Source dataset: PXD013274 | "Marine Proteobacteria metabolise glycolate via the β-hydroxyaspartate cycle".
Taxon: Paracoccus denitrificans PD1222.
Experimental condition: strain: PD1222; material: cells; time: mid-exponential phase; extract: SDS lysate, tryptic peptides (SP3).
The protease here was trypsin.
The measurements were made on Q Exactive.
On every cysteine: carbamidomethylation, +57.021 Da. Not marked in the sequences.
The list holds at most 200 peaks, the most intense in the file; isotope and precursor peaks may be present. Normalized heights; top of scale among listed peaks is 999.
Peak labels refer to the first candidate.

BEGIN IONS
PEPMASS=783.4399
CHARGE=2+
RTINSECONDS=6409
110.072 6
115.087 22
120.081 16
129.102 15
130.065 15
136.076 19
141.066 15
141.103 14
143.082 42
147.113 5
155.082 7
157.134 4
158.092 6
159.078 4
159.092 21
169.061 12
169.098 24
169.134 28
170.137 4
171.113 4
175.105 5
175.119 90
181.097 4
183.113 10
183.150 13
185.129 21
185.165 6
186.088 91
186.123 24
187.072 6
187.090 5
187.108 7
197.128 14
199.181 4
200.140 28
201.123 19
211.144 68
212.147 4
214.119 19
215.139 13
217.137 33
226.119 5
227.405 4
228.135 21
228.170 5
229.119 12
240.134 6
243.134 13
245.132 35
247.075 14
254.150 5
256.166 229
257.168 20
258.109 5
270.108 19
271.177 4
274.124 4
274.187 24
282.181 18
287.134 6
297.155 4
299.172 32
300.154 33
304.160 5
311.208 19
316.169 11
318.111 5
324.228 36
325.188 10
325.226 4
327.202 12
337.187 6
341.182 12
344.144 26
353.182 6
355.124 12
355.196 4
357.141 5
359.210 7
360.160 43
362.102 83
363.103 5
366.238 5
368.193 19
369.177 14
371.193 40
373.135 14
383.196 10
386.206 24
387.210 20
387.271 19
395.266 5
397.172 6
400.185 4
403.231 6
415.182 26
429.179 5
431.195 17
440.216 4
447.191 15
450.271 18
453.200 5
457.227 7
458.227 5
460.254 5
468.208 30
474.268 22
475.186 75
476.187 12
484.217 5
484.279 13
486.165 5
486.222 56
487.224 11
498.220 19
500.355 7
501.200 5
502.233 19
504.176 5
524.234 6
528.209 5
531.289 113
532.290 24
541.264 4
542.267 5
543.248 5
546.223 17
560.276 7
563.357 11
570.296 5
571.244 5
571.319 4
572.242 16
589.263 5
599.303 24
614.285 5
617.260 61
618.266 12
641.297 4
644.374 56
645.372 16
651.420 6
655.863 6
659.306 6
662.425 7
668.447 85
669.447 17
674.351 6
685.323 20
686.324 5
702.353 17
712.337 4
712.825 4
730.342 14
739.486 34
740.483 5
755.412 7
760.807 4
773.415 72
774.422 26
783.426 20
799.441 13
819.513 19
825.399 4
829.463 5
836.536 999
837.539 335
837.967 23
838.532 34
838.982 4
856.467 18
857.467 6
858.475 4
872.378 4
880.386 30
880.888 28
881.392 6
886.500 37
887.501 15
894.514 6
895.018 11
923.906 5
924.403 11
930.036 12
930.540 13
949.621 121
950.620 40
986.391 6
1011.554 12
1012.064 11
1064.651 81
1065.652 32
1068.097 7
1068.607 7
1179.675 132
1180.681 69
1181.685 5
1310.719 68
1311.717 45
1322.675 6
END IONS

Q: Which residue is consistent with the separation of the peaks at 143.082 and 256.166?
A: gap=113.084; residue=leucine or isoleucine (L/I); residue mass=113.084

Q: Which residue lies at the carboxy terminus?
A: R, that is, arginine.

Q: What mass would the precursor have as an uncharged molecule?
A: 1564.865 Da = 2 × (m/z − 1.00728).

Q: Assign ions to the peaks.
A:
* 175.119 = y1 +R
* 274.187 = y2 +V
* 387.271 = y3 +I
* 500.355 = y4 +L
* 668.447 = y6 +PA
* 739.486 = y7 +A
* 836.536 = y8 +P
* 949.621 = y9 +L
* 1064.651 = y10 +D
* 1179.675 = y11 +D
* 1310.719 = y12 +M
* 655.863 = y12++
* 143.082 = b2 +AA
* 256.166 = b3 +L
* 502.233 = b5 +MD
* 617.260 = b6 +D
* 730.342 = b7 +L
* 158.092 = y1-NH3
* 651.420 = y6-NH3
* 819.513 = y8-NH3
* 484.217 = b5-H2O
* 712.337 = b7-H2O
* 115.087 = a2
* 228.170 = a3
* 589.263 = a6
* 702.353 = a7
* 141.103 = PA-CO internal
* 157.134 = AL-CO internal
* 169.098 = PA internal
* 183.150 = LP-CO internal
* 185.129 = AL internal
* 201.123 = DL-CO internal
* 211.144 = LP internal
* 217.137 = LM-CO internal
* 229.119 = DL internal
* 240.134 = APA internal
* 245.132 = LM internal
* 247.075 = MD internal
* 282.181 = LPA internal
* 316.169 = ALM internal
* 337.187 = PAPA internal
* 344.144 = DDL internal
* 360.160 = LMD internal
* 362.102 = MDD internal
* 395.266 = PALI internal
* 431.195 = ALMD internal
* 450.271 = PAPAL internal
* 475.186 = LMDD internal
* 563.357 = PAPALI internal
* 212.147 = LP internal iso1
* 257.168 = b3 iso1
* 363.103 = MDD internal iso1
* 476.187 = LMDD internal iso1
* 618.266 = b6 iso1
* 669.447 = y6 iso1
* 740.483 = y7 iso1
* 837.539 = y8 iso1
* 950.620 = y9 iso1
* 1065.652 = y10 iso1
* 1180.681 = y11 iso1
* 1181.685 = y11 iso2
* 1311.717 = y12 iso1

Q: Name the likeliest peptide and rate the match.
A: AALMDDLPAPALIVR
Chance of being right: 0.99

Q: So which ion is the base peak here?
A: m/z 836.536 is assigned as y8, that is, the last 8 residues (PAPALIVR), charge 1+.

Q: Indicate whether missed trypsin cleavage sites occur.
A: No missed sites.

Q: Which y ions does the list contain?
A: y1, y2, y3, y4, y6, y7, y8, y9, y10, y11 and y12.

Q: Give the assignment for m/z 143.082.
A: At m/z 143.082 the ion is b2, which denotes the first 2 residues (AA), charge 1+.